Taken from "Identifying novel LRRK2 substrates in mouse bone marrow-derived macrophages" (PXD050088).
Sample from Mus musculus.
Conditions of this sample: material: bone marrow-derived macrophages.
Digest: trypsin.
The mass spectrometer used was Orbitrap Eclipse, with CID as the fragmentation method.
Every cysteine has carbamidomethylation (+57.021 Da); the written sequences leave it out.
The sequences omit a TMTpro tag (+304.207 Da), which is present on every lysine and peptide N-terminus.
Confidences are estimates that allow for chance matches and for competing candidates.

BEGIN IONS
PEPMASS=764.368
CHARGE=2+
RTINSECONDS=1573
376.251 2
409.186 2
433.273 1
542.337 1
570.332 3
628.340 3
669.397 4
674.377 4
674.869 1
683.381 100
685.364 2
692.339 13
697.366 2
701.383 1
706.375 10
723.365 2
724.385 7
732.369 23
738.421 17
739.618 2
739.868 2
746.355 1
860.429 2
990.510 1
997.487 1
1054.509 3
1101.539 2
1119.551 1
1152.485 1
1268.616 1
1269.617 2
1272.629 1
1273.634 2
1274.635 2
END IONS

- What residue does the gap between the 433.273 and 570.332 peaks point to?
  Gap of 137.059 observed, consistent with residue mass 137.059 for histidine (H).

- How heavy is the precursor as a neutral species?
  1526.721 Da. Working: subtract the proton mass 1.00728 from the m/z, then multiply by 2.

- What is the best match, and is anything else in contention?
  AGHVS(+79.97)PSVM(+15.99)SR [0.99]

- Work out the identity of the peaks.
  732.37 -> precursor-64(2+); 738.42 -> b5-98; 692.34 -> y6; 669.40 -> b4; 628.34 -> y6-64; 570.33 -> b3; 1054.51 -> y10-98; 1101.54 -> b8-18; 376.25 -> b1; 860.43 -> y8-98; 409.19 -> y3; 542.34 -> a3; 1152.49 -> y10; 997.49 -> y9-98; 433.27 -> b2; 1119.55 -> b8

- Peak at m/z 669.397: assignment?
  Ion b4 is the peak at m/z 669.397: the first 4 residues (AGHV), charge 1+.

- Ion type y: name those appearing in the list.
  y3, y6 and y10.